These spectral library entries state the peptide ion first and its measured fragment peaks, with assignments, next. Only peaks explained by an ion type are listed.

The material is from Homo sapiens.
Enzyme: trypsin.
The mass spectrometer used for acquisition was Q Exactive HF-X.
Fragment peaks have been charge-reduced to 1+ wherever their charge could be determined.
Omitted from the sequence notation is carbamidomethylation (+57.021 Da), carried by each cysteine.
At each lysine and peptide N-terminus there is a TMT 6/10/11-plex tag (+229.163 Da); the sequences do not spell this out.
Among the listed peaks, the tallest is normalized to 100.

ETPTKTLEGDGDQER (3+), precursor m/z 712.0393
112.087	1.1 immonium R-NH3
158.093	2.1 y1-NH3
175.119	10.6 y1
230.170	9.1 tag ion
331.217	2.5 a1
359.213	6.2 b1
432.220	15.7 y3
432.266	1.5 a2
460.261	4.7 b2
604.269	13.9 y5
776.318	4.9 y7
905.361	2.1 y8
1015.620	3.7 b5
1018.443	1.5 y9
1116.670	4.8 b6
1119.495	2.4 y10
1201.760	1.7 a7
1229.753	4.8 b7
1330.802	1.2 a8
1358.798	5.9 b8
1530.845	12.8 b10
1587.867	1.1 b11
1674.851	7.7 y13
1684.884	1.3 b12-H2O
1702.894	14.6 b12
1775.900	4.2 y14
1830.952	2.1 b13
2134.106	100.0 parent
Conf.: 0.99